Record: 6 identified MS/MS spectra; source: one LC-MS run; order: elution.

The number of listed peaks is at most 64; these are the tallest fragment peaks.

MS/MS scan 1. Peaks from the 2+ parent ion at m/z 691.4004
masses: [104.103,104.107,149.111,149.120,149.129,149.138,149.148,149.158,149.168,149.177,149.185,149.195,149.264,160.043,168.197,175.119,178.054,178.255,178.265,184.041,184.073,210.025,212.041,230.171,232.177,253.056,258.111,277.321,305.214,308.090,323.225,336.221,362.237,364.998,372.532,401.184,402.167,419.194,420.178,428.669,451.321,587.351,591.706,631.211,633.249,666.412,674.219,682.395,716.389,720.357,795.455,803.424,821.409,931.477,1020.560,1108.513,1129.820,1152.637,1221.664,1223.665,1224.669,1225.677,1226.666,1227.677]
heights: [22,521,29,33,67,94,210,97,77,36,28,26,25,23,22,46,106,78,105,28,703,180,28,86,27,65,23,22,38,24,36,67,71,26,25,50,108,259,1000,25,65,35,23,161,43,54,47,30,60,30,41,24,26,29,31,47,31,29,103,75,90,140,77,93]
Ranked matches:
#1 [TMTpro]-GPQESQK[TMTpro] (90%)
Assignments: 451.321 y1+, 666.412 y3+, 795.455 y4+, 1020.560 y6+, 362.237 b1+, 587.351 b3+, 716.389 b4+, 803.424 b5+, 931.477 b6+, 682.395 p-H2O++, 305.214 whole tag

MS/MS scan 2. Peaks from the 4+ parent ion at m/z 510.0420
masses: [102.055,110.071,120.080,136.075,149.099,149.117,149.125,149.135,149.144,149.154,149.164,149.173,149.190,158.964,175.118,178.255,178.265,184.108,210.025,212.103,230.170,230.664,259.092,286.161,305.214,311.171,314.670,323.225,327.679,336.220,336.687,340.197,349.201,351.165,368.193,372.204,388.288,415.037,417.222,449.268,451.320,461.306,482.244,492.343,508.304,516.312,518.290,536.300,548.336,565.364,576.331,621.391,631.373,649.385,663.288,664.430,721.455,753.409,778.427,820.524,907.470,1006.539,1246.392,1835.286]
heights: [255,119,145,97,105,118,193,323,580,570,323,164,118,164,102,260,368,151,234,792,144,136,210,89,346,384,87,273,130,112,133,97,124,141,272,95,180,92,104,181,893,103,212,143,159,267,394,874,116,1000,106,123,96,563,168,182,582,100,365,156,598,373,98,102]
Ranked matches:
#1 [TMTpro]-SGSLEEVPNVGVNK[TMTpro] (99%)
Assignments: 451.320 y1+, 565.364 y2+, 664.430 y3+, 721.455 y4+, 820.524 y5+, 516.312 y7++, 449.268 b2+, 536.300 b3+, 649.385 b4+, 778.427 b5+, 907.470 b6+, 1006.539 b7+, 548.336 y2-NH3+, 518.290 b3-H2O+, 631.373 b4-H2O+, 508.304 a3+, 621.391 a4+, 184.108 internal PN-CO, 212.103 internal PN, 259.092 internal EE, 311.171 internal VPN, 368.193 internal PNVG, 102.055 Imm-E, 305.214 whole tag

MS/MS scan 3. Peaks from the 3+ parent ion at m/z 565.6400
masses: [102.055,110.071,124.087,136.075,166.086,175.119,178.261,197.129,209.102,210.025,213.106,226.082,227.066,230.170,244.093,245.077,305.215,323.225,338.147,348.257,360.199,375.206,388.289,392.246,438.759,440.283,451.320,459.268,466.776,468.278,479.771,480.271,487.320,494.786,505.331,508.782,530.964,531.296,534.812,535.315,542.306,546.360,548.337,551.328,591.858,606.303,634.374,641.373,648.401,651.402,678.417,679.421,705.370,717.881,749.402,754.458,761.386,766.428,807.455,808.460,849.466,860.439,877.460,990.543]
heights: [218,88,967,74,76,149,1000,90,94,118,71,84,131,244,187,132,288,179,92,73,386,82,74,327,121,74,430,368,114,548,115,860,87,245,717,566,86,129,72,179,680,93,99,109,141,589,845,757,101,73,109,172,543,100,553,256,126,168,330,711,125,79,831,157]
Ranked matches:
#1 [TMTpro]-SLEDQLVM[Oxidation]VGQR (99%)
Assignments: 175.119 y1+, 360.199 y3+, 459.268 y4+, 606.303 y5+, 705.370 y6+, 392.246 b1+, 505.331 b2+, 634.374 b3+, 749.402 b4+, 877.460 b5+, 990.543 b6+, 542.306 y5-CH4SO+, 641.373 y6-CH4SO+, 754.458 y7-CH4SO+, 487.320 b2-H2O+, 860.439 b5-NH3+, 849.466 a5+, 102.055 Imm-E, 305.215 whole tag

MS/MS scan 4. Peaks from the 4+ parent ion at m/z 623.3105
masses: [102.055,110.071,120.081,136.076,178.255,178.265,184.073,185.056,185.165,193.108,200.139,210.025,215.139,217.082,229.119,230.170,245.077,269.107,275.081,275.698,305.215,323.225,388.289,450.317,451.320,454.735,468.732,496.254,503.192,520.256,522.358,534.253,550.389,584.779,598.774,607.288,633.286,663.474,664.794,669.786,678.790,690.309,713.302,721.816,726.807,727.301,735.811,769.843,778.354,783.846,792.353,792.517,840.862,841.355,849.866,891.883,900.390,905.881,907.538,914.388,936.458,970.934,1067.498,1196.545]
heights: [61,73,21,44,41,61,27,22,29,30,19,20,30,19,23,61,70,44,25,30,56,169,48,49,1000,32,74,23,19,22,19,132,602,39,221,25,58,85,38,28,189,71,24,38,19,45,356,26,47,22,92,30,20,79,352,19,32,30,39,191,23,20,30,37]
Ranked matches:
#1 [TMTpro]-HMSEFMEC[Carbamidomethyl]NLDELVK[TMTpro] (90%)
Assignments: 451.320 y1+, 550.389 y2+, 275.698 y2++, 663.474 y3+, 792.517 y4+, 907.538 y5+, 936.458 b5+, 468.732 b5++, 1067.498 b6+, 534.253 b6++, 1196.545 b7+, 598.774 b7++, 678.790 b8++, 735.811 b9++, 792.353 b10++, 849.866 b11++, 914.388 b12++, 970.934 b13++, 669.786 b8-H2O++, 726.807 b9-H2O++, 727.301 b9-NH3++, 783.846 b10-NH3++, 840.862 b11-H2O++, 841.355 b11-NH3++, 905.881 b12-NH3++, 217.082 internal SE, 229.119 internal LD, 245.077 internal DE, 275.081 internal C[Carbamidomethyl]N, 503.192 internal C[Carbamidomethyl]NLD, 102.055 Imm-E, 110.071 Imm-H, 120.081 Imm-F, 305.215 whole tag

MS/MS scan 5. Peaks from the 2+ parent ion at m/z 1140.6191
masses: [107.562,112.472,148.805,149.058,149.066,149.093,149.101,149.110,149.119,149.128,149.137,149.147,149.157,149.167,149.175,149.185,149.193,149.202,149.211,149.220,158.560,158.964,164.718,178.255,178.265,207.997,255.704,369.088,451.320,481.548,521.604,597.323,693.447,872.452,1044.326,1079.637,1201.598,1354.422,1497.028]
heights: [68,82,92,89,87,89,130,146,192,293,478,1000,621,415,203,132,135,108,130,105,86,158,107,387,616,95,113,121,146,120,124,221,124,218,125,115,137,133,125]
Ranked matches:
#1 [TMTpro]-EYFQSLETVGELEK[TMTpro] (90%)
Assignments: 451.320 y1+, 693.447 y3+, 1079.637 y7+, 597.323 b2+, 872.452 b4+, 1201.598 b7+

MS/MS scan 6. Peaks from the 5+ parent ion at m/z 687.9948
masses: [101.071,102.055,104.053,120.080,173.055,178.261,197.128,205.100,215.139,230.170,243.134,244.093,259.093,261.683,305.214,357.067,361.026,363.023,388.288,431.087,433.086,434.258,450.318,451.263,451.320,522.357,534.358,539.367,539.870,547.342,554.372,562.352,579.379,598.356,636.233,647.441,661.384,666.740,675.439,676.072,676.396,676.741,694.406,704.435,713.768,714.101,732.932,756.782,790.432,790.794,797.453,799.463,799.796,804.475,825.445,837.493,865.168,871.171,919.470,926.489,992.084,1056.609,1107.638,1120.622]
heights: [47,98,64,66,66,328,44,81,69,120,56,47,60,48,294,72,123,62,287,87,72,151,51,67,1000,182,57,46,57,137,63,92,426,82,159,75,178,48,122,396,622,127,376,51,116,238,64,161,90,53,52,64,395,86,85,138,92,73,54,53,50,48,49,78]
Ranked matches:
#1 [TMTpro]-ELNEEK[TMTpro]LEK[TMTpro]LEEITMDGAK[TMTpro] (99%)
Assignments: 451.320 y1+, 522.357 y2+, 261.683 y2++, 579.379 y3+, 694.406 y4+, 825.445 y5+, 926.489 y6+, 434.258 b1+, 547.342 b2+, 661.384 b3+, 790.432 b4+, 919.470 b5+, 676.396 b6++, 732.932 b7++, 797.453 b8++, 676.072 b9+++, 713.768 b10+++, 756.782 b11+++, 799.796 b12+++, 837.493 b13+++, 871.171 b14+++, 562.352 y3-NH3+, 173.055 internal DG, 197.128 internal IT-H2O, 215.139 internal IT, 243.134 internal LE, 244.093 internal NE, 259.093 internal EE, 675.439 internal EK[TMTpro]L, 804.475 internal EEK[TMTpro]L, 102.055 Imm-E, 104.053 Imm-M, 305.214 whole tag, 714.101 b10+++ isotope

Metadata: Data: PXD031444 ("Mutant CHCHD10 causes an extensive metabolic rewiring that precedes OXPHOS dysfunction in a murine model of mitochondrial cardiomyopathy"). The origin of the sample is Mus musculus. The sample: material: heart. Proteolysis: trypsin. Instrument: Orbitrap Fusion Lumos; fragmentation: HCD.